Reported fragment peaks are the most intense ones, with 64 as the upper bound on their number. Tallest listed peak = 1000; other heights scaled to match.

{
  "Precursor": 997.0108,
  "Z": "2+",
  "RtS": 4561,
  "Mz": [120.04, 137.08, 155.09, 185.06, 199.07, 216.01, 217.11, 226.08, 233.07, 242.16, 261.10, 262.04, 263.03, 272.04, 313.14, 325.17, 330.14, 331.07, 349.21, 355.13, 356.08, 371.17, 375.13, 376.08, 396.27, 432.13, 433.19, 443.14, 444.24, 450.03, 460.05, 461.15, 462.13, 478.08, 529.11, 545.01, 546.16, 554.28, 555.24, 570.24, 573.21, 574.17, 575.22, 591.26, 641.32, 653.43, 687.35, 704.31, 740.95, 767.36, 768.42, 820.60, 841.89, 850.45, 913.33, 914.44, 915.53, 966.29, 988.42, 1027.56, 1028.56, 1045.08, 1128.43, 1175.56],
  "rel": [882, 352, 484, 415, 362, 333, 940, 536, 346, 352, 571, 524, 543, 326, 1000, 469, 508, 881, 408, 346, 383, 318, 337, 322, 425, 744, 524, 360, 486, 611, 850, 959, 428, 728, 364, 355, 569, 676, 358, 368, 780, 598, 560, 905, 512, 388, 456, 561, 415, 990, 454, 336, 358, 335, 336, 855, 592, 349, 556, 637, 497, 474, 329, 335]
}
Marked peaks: 120.04 = Imm-F, 137.08 = y1-H2O, 155.09 = y1, 199.07 = b2-H2O, 217.11 = b2, 226.08 = y2, 325.17 = y3, 331.07 = b3, 396.27 = y4, 461.15 = b4-NH3, 478.08 = b4, 554.28 = y6, 573.21 = b5-H2O, 591.26 = b5, 653.43 = y7, 704.31 = b6, 767.36 = y9, 768.42 = y9 M+1, 914.44 = y10, 915.53 = y10 M+1, 966.29 = b8, 1027.56 = y11, 1028.56 = y11 M+1
Top hit: ESNFLIDFLM(+15.99)GGVSAAVAK(+8.01)
ID confidence: 0.99
Elemental formula: C83[13C]6H141N19[15N]2O28S; Calculated mass: 1992.0118 Da; Share of listed intensity explained: 44%; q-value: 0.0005; From protein: ADP,ATP carrier protein 2 (PET9, P18239); Neutral mass: 1992.007 Da

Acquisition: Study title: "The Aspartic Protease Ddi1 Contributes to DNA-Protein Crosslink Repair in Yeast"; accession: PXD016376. The sample material stems from Saccharomyces cerevisiae. The sample: material: chromatin fraction. The digesting enzyme was trypsin. Instrument = Orbitrap Fusion; fragmentation = HCD. Fragment m/z values are accurate only to about 0.5.